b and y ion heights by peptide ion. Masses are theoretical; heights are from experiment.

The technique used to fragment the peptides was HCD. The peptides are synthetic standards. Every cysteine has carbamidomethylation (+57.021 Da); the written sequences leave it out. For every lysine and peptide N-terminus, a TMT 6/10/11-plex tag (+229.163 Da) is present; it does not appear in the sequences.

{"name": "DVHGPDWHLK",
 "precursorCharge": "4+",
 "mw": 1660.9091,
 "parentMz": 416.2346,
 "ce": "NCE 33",
 "peakList": [[291.166, 38, "b3²⁺"], [313.713, 35, "y3²⁺"], [319.677, 21, "b4²⁺"], [342.197, 5, "y6³⁺"], [345.197, 95, "b1"], [368.203, 3, "b5²⁺"], [376.276, 98, "y1"], [391.859, 2, "b8³⁺"], [406.753, 19, "y4²⁺"], [406.891, 9, "y8³⁺"], [425.716, 50, "b6²⁺"], [439.914, 2, "y9³⁺"], [444.266, 94, "b2"], [464.266, 6, "y5²⁺"], [489.360, 100, "y2"], [512.792, 11, "y6²⁺"], [518.756, 3, "b7²⁺"], [541.303, 27, "y7²⁺"], [581.324, 14, "b3"], [587.286, 2, "b8²⁺"], [609.833, 2, "y8²⁺"], [626.419, 20, "y3"], [638.346, 8, "b4"], [812.498, 2, "y4"], [850.426, 3, "b6"], [927.525, 2, "y5"], [1036.505, 1, "b7"]]}

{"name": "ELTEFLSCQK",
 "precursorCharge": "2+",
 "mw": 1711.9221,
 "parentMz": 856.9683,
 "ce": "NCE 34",
 "peakList": [[359.213, 100, "b1"], [376.276, 53, "y1"], [472.297, 58, "b2"], [504.334, 26, "y2"], [573.345, 37, "b3"], [664.365, 35, "y3"], [702.387, 71, "b4"], [751.397, 75, "y4"], [849.456, 62, "b5"], [864.481, 43, "y5"], [962.540, 42, "b6"], [1011.549, 43, "y6"], [1049.572, 18, "b7"], [1140.592, 24, "y7"], [1209.602, 7, "b8"], [1241.640, 37, "y8"], [1337.661, 9, "b9"], [1354.724, 28, "y9"]]}

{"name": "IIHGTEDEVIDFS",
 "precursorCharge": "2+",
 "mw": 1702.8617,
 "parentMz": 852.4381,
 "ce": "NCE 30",
 "peakList": [[253.118, 5, "y2"], [343.254, 3, "b1"], [440.758, 5, "b6²⁺"], [456.338, 5, "b2"], [498.272, 28, "b7²⁺"], [562.793, 100, "b8²⁺"], [593.397, 8, "b3"], [612.327, 46, "b9²⁺"], [650.419, 5, "b4"], [668.869, 5, "b10²⁺"], [726.383, 31, "b11²⁺"], [751.466, 2, "b5"], [880.509, 2, "b6"], [995.536, 3, "b7"], [1124.578, 5, "b8"], [1223.647, 4, "b9"], [1451.758, 1, "b11"]]}

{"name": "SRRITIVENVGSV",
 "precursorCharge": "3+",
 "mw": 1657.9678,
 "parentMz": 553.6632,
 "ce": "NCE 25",
 "peakList": [[118.086, 26, "y1"], [205.118, 41, "y2"], [262.140, 13, "y3"], [361.208, 3, "y4"], [592.869, 9, "b8²⁺"], [649.891, 45, "b9²⁺"], [699.425, 61, "b10²⁺"], [727.936, 100, "b11²⁺"], [771.452, 62, "b12²⁺"]]}

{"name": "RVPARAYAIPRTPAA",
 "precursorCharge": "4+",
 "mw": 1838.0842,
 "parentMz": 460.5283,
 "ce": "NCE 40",
 "peakList": [[161.092, 3, "y2"], [193.639, 39, "b1²⁺"], [243.174, 5, "b2²⁺"], [258.145, 17, "y3"], [270.515, 17, "b5³⁺"], [294.194, 6, "b6³⁺"], [327.218, 11, "b4²⁺"], [348.549, 13, "b7³⁺"], [359.193, 5, "y4"], [372.228, 20, "b8³⁺"], [386.271, 11, "b1"], [405.269, 9, "b5²⁺"], [409.922, 32, "b9³⁺"], [440.788, 4, "b6²⁺"], [442.273, 46, "b10³⁺"], [494.307, 16, "b11³⁺"], [515.294, 6, "y5"], [522.319, 43, "b7²⁺"], [557.838, 50, "b8²⁺"], [560.340, 6, "b13³⁺"], [612.346, 100, "y6"], [614.380, 57, "b9²⁺"], [662.906, 7, "b10²⁺"], [677.883, 18, "y13²⁺"], [725.430, 5, "y7"], [727.417, 6, "y14²⁺"], [959.531, 4, "y9"]]}

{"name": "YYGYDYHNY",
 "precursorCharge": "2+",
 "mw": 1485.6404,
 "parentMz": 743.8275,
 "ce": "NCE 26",
 "peakList": [[182.081, 2, "y1"], [296.124, 7, "y2"], [393.234, 6, "b1"], [433.183, 14, "y3"], [556.297, 4, "b2"], [596.269, 52, "b7²⁺"], [613.318, 4, "b3"], [653.291, 56, "b8²⁺"], [776.382, 5, "b4"], [891.409, 100, "b5"], [931.358, 2, "y7"], [1054.472, 93, "b6"], [1094.421, 2, "y8"], [1191.531, 12, "b7"]]}

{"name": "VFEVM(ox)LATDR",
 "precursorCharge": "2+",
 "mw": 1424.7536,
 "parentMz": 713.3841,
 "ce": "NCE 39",
 "peakList": [[175.119, 100, "y1"], [290.146, 10, "y2"], [329.239, 66, "b1"], [391.194, 5, "y3"], [462.231, 9, "y4"], [476.307, 19, "b2"], [575.315, 11, "y5"], [605.350, 57, "b3"], [704.418, 41, "b4"], [821.419, 4, "y7"], [851.453, 12, "b5"], [964.538, 5, "b6"], [1035.575, 3, "b7"], [1097.530, 4, "y9"]]}

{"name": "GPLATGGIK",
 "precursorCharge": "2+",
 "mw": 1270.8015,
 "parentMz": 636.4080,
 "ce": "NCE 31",
 "peakList": [[287.192, 73, "b1"], [376.276, 69, "y1"], [489.360, 7, "y2"], [493.316, 29, "y8²⁺"], [497.328, 41, "b3"], [546.381, 20, "y3"], [568.366, 78, "b4"], [603.403, 62, "y4"], [669.413, 44, "b5"], [704.450, 100, "y5"], [726.435, 17, "b6"], [775.488, 48, "y6"], [783.456, 28, "b7"], [888.572, 12, "y7"], [896.540, 52, "b8"], [985.624, 75, "y8"]]}

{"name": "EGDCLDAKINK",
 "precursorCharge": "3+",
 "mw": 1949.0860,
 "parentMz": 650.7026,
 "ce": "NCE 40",
 "peakList": [[359.213, 43, "b1"], [376.276, 39, "y1"], [416.234, 10, "b2"], [480.834, 7, "y4²⁺"], [490.319, 42, "y2"], [516.352, 100, "y5²⁺"], [531.261, 70, "b3"], [573.866, 6, "y6²⁺"], [603.403, 27, "y3"], [630.408, 3, "y7²⁺"], [674.353, 15, "b8²⁺"], [691.292, 15, "b4"], [710.423, 15, "y8²⁺"], [730.895, 5, "b9²⁺"], [767.937, 2, "y9²⁺"], [787.916, 5, "b10²⁺"], [796.448, 11, "y10²⁺"], [804.376, 7, "b5"], [919.403, 51, "b6"], [960.661, 3, "y4"], [990.440, 7, "b7"], [1031.698, 3, "y5"], [1146.725, 2, "y6"]]}

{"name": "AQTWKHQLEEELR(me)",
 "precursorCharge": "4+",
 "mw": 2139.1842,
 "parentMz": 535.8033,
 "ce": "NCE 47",
 "peakList": [[189.135, 82, "y1"], [301.207, 39, "b1"], [302.219, 62, "y2"], [404.241, 5, "b6³⁺"], [429.266, 53, "b2"], [431.261, 16, "y3"], [446.928, 10, "b7³⁺"], [530.314, 51, "b3"], [537.329, 100, "b5²⁺"], [560.304, 23, "y4"], [605.858, 18, "b6²⁺"], [689.346, 29, "y5"], [716.393, 16, "b4"], [802.430, 22, "y6"], [930.489, 7, "y7"], [1067.548, 3, "y8"]]}

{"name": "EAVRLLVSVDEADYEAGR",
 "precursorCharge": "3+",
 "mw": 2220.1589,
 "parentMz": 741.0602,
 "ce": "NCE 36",
 "peakList": [[175.119, 25, "y1"], [232.140, 4, "y2"], [303.178, 34, "y3"], [343.213, 17, "b4²⁺"], [359.213, 10, "b1"], [399.755, 4, "b5²⁺"], [430.250, 7, "b2"], [432.220, 5, "y4"], [456.297, 8, "b6²⁺"], [505.832, 9, "b7²⁺"], [529.318, 9, "b3"], [549.348, 13, "b8²⁺"], [595.283, 73, "y5"], [598.882, 9, "b9²⁺"], [656.395, 68, "b10²⁺"], [685.419, 2, "b4"], [710.310, 9, "y6"], [720.917, 23, "b11²⁺"], [756.435, 12, "b12²⁺"], [781.348, 16, "y7"], [813.949, 100, "b13²⁺"], [896.465, 6, "y16²⁺"], [910.390, 38, "y8"], [911.588, 2, "b6"], [931.984, 11, "y17²⁺"], [960.002, 20, "b15²⁺"], [995.520, 4, "b16²⁺"], [1010.656, 4, "b7"], [1024.031, 10, "b17²⁺"], [1025.417, 24, "y9"], [1097.688, 4, "b8"], [1124.485, 10, "y10"], [1211.517, 26, "y11"], [1310.586, 10, "y12"], [1423.670, 5, "y13"], [1536.754, 4, "y14"], [1626.890, 2, "b13"]]}

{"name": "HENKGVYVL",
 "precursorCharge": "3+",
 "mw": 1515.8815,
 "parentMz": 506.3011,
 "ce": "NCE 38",
 "peakList": [[132.102, 9, "y1"], [184.118, 1, "b1²⁺"], [231.170, 9, "y2"], [248.639, 3, "b2²⁺"], [305.661, 12, "b3²⁺"], [367.229, 10, "b1"], [484.290, 9, "b4²⁺"], [496.272, 4, "b2"], [512.801, 65, "b5²⁺"], [562.335, 100, "b6²⁺"], [610.315, 2, "b3"], [643.867, 54, "b7²⁺"], [693.401, 3, "b8²⁺"]]}

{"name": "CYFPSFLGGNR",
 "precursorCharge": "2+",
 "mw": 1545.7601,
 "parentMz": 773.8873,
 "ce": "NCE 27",
 "peakList": [[175.119, 40, "y1"], [346.183, 7, "y3"], [390.201, 89, "b1"], [403.205, 12, "y4"], [516.289, 7, "y5"], [553.264, 55, "b2"], [700.333, 100, "b3"], [847.442, 81, "y8"], [884.417, 10, "b5"], [994.510, 31, "y9"], [1031.486, 14, "b6"], [1144.570, 17, "b7"], [1157.574, 28, "y10"]]}